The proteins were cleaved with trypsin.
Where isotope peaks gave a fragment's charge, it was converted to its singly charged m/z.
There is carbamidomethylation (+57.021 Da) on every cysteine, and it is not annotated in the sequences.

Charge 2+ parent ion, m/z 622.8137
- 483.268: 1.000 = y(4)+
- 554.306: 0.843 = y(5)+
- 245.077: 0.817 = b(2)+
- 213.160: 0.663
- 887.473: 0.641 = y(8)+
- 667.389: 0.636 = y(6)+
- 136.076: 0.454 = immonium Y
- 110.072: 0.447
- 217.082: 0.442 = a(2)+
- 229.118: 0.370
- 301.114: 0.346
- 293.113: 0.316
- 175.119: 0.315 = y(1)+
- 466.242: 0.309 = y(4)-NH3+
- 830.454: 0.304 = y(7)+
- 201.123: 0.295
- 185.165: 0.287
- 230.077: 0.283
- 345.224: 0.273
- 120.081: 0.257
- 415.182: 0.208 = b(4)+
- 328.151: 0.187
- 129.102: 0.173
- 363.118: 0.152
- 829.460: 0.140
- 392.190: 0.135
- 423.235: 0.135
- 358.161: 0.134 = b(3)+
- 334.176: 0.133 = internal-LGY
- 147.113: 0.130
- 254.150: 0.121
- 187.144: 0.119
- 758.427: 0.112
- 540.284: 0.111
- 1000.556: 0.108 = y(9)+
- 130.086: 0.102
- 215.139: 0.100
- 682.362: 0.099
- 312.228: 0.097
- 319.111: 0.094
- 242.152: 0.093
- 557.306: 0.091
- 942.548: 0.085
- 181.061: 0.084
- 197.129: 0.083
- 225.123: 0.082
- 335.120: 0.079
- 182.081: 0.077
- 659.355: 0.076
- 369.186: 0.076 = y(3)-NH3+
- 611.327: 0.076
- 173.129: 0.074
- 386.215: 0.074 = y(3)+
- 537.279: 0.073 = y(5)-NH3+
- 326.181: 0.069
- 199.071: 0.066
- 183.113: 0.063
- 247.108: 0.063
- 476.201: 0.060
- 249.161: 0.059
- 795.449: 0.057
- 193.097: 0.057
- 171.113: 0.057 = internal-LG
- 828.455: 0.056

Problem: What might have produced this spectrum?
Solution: DELGYIAPPNR (strong)

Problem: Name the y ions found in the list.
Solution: y1, y3, y4, y5, y6, y7, y8 and y9.

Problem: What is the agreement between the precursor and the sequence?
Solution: Calculated m/z 622.8171 implies an error of -5.5 ppm.